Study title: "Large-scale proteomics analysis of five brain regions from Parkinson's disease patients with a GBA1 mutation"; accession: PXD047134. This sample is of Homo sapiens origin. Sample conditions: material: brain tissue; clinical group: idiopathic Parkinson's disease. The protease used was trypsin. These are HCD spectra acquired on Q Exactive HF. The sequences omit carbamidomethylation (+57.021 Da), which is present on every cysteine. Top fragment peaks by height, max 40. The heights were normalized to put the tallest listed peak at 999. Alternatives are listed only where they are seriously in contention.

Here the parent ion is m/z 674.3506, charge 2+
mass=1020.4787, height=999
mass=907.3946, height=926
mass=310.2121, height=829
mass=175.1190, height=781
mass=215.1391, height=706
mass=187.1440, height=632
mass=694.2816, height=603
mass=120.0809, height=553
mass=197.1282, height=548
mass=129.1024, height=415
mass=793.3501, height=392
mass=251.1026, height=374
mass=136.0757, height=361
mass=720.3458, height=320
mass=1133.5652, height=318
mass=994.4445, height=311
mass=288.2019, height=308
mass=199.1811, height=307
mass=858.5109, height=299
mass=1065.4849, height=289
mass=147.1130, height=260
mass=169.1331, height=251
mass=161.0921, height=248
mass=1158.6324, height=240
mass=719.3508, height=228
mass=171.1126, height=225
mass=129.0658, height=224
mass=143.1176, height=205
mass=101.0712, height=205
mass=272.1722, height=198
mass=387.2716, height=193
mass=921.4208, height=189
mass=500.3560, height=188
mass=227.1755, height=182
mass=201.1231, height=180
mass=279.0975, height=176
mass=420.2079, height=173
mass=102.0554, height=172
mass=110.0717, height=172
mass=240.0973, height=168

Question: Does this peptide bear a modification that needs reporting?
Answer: The answer is no.

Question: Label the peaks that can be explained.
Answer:
ion	m/z
y1 +K	147.1130
y4 +TGD	420.2079
y6 +CN	694.2816
y7 +V	793.3501
y8 +N	907.3946
y9 +L	1020.4787
y10 +I	1133.5652
b2 +LT	215.1391
y1-H2O	129.1024
b2-H2O	197.1282
b3-H2O	310.2121
a2	187.1440
int(IL-CO)	199.1811
int(IL)	227.1755

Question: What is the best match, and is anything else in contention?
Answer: LTILNVCNTGDK
Match probability: 99%

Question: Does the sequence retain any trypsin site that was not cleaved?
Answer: There are none.